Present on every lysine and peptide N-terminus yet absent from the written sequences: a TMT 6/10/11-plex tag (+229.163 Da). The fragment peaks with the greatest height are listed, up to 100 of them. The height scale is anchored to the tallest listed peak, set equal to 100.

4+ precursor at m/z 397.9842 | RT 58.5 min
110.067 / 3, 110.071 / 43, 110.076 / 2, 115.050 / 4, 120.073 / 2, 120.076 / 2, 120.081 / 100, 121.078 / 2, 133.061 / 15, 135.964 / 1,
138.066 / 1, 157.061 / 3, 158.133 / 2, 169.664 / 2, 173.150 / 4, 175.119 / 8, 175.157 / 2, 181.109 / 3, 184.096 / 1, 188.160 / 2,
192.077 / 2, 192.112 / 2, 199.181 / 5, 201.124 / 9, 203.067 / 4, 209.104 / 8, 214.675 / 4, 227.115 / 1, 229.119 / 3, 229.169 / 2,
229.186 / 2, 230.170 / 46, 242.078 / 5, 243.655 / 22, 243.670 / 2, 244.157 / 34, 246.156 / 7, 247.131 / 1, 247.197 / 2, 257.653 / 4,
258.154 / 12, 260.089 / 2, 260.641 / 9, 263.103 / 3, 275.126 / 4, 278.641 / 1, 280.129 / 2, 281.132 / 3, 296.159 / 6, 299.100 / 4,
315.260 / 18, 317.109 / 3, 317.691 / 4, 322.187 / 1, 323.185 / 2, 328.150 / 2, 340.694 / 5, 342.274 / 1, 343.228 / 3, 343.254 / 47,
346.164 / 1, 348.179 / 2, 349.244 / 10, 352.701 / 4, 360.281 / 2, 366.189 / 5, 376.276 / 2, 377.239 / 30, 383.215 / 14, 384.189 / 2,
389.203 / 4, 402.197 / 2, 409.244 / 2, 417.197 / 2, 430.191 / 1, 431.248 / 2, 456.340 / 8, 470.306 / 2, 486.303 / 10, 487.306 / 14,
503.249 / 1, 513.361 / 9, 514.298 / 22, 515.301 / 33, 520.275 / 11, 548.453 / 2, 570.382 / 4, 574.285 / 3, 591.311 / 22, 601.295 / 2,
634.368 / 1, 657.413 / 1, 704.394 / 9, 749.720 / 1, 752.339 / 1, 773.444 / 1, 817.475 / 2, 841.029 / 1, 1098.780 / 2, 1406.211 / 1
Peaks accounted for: 175.12 is y1, 246.16 is y2, 383.22 is y3, 192.11 is y3^2+, 520.28 is y4, 260.64 is y4^2+, 591.31 is y5, 296.16 is y5^2+, 704.39 is y6, 352.70 is y6^2+, 817.48 is y7, 409.24 is y7^2+, 343.25 is b1, 456.34 is b2, 513.36 is b3, 570.38 is b4, 657.41 is b5, 366.19 is y3-NH3, 503.25 is y4-NH3, 574.29 is y5-NH3, 315.26 is a1, 242.08 is int GSD-H2O, 260.09 is int GSD, 317.11 is int GGSD, 322.19 is int IAH, 346.16 is int AHH, 417.20 is int AHHA, 110.07 is imm(H), 230.17 is whole tag
Likeliest peptide: IIGGSDLIAHHAR
Conf.: 99%
Elemental formula: C67[13C]4H118N21[15N]O19; Mass error: +1.8 ppm; Bond coverage: 12 of 12; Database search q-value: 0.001; Source protein: Nibrin (NBN, O60934); Location: 702-714; Protein's organism: Homo sapiens; Precursor neutral mass: 1587.908 Da

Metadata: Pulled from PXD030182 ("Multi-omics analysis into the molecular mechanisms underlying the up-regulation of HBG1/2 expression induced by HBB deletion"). The origin of the sample is Homo sapiens. Conditions of this sample: strain: HUDEP2; material: cells; mixed conditions: wild type and HBB knockout. Proteolytic enzyme: trypsin. Spectra from LTQ Orbitrap, fragmentation method HCD.